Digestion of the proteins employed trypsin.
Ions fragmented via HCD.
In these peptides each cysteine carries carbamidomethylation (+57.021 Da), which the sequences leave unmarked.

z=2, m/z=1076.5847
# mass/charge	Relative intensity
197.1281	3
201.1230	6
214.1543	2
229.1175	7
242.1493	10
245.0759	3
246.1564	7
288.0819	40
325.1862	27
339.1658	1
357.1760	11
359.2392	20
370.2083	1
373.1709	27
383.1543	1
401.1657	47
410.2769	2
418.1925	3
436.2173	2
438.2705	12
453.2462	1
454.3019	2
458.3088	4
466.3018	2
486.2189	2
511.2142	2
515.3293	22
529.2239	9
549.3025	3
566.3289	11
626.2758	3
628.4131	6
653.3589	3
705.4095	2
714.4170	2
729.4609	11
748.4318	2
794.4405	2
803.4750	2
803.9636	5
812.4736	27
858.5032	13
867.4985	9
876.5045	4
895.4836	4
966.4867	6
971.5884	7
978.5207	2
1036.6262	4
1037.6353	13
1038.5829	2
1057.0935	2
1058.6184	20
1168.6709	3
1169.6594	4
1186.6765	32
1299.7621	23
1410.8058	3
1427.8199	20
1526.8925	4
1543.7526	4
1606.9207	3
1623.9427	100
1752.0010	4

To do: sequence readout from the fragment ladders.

The precursor sits at m/z 1076.5847 with charge 2+, so the neutral mass is 2151.155 Da.

With water plus a proton (19.018) as the starting point, the y ladder from the C-terminus reads:
y2 246.1564: +227.1386 = a gap that fits A + R, or L/I + N, or Q + V (order open)
y3 359.2392: +113.0828 = L/I
y4 458.3088: +99.0696 = V
y5 515.3293: +57.0205 = G
y6 628.4131: +113.0838 = L/I
y7 729.4609: +101.0478 = T
y8 858.5032: +129.0423 = E
y9 971.5884: +113.0852 = L/I
y10 1058.6184: +87.0300 = S
y11 1186.6765: +128.0581 = Q
y12 1299.7621: +113.0856 = L/I
y13 1427.8199: +128.0578 = Q
y14 1526.8925: +99.0726 = V
y15 1623.9427: +97.0502 = P
y16 1752.0010: +128.0583 = Q
From the final y ion to the full peptide (MH+): 400.16 = an unresolved gap

b ladder from the N-terminus, baseline proton = 1.007:
b? 288.0819: +287.0746 = an unresolved gap
b? 401.1657: +113.0838 = L/I
b? 529.2239: +128.0582 = Q
b? 626.2758: +97.0519 = P
b? 966.4867: +340.2109 = an unresolved gap

Result: (287.0746 Da)LQPVQLQSLETLGVL(227.1386 Da), incomplete where a mass is shown. Mass does not tell L from I, so L stands for either.

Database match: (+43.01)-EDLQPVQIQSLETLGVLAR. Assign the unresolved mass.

287.0746: (+43.01)-ED, 287.075 by calculation
227.1386: AR, 227.138 by calculation
Its calculated mass is 2151.154 Da, and the precursor gives 2151.155.

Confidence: confident
Marked peaks:
- 197.1281: internal PV
- 201.1230: internal SL
- 214.1543: internal LQ-CO
- 229.1175: internal DL
- 242.1493: internal LQ
- 246.1564: y2
- 288.0819: b2
- 325.1862: internal QPV
- 357.1760: internal DLQ
- 359.2392: y3
- 370.2083: internal QIQ
- 373.1709: a3
- 383.1543: b3-H2O
- 401.1657: b3
- 438.2705: internal LQPV
- 453.2462: internal QPVQ
- 458.3088: y4
- 511.2142: b4-H2O
- 515.3293: y5
- 529.2239: b4
- 566.3289: internal PVQIQ
- 626.2758: b5
- 628.4131: y6
- 653.3589: internal PVQIQS
- 705.4095: y13-H2O^2
- 714.4170: y13^2
- 729.4609: y7
- 803.4750: y15-H2O^2
- 803.9636: y15-NH3^2
- 812.4736: y15^2
- 858.5032: y8
- 867.4985: y16-H2O^2
- 876.5045: y16^2
- 966.4867: b8
- 971.5884: y9
- 1058.6184: y10
- 1168.6709: y11-H2O
- 1169.6594: y11-NH3
- 1186.6765: y11
- 1299.7621: y12
- 1410.8058: y13-NH3
- 1427.8199: y13
- 1526.8925: y14
- 1606.9207: y15-NH3
- 1623.9427: y15
- 1752.0010: y16